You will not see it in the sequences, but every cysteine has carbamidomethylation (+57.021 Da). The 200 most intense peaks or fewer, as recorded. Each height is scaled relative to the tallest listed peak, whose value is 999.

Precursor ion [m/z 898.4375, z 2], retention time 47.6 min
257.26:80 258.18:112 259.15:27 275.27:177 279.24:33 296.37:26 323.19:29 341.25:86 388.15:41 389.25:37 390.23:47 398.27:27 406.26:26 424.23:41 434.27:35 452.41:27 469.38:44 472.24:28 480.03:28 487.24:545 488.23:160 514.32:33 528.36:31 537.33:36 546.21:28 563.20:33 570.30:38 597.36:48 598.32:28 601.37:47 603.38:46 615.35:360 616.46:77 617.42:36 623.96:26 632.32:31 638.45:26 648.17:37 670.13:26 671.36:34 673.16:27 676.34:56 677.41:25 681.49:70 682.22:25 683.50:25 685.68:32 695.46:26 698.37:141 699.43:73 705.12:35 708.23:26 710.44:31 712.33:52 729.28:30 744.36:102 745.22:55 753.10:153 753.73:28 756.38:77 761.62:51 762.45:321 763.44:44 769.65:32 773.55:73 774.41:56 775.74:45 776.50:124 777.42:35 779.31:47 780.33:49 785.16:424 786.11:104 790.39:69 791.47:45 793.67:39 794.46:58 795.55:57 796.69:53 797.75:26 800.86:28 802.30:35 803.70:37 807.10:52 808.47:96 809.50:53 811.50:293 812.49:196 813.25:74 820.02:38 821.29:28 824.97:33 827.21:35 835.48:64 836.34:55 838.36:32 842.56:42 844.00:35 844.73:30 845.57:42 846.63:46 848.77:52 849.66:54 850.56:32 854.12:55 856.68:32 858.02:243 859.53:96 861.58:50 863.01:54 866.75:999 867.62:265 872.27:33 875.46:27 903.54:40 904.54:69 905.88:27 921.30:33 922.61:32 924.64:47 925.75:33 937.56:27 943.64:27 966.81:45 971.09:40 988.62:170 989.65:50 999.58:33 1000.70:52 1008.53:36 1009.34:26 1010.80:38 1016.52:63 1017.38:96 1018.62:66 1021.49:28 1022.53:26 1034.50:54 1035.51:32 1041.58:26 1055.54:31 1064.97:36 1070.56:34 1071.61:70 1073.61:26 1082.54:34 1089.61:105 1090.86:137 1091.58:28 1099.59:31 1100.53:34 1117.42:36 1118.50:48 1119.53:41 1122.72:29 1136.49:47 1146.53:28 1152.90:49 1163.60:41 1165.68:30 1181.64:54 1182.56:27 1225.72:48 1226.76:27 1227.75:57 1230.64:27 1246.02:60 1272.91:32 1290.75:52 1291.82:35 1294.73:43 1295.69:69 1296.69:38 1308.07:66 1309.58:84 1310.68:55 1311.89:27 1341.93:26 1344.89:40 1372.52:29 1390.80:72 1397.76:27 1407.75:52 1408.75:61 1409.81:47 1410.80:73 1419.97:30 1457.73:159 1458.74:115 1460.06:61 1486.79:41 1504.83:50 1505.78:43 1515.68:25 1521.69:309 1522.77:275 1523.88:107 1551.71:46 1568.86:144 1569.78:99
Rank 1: NLCTW(diox)TILM(ox)KPDQK
Certainty: probable
Modifications: dioxidation on W5 and oxidation on M9
Chemical formula: C77H126N20O25S2
Calculated monoisotopic mass: 1794.8644 Da
Precursor mass error: -2.2 ppm
Intensity explained: 33%
Backbone bonds with an ion: 10 of 13
Fragment ions:
  487.24 y4
  785.16 y12²⁺
  615.35 y5
  762.45 y6
  1521.69 b12
  1522.77 b12 iso1
  275.27 y2
  988.62 y8
  488.23 y4 iso1
  1568.86 y12
  258.18 y2-NH3
  1089.61 y9
  744.36 y6-H2O
  1569.78 y12 iso1
  808.47 b6
  1309.58 b10
  616.46 y5 iso1
  1071.61 y9-H2O
  790.39 b6-H2O
  1016.52 b8-H2O
  1408.75 y11
  745.22 y6-H2O iso1
  1310.68 b10 iso1
  1181.64 b9
  1034.50 b8
  809.50 b6 iso1
  989.65 y8 iso1
  780.33 a6
  597.36 y5-H2O
  390.23 y3
  1409.81 y11 iso1
  763.44 y6 iso1
  1163.60 b9-H2O
  388.15 b3
  1035.51 b8 iso1
  472.24 b4-NH3
  1182.56 b9 iso1
  875.46 y7

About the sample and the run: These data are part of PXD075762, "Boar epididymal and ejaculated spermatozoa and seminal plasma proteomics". This sample is of Sus scrofa domesticus origin. Proteins were proteolysed with trypsin. Spectra were recorded on LTQ Orbitrap Velos using CID fragmentation. Fragments were measured at unit resolution, so match them within 0.5 m/z.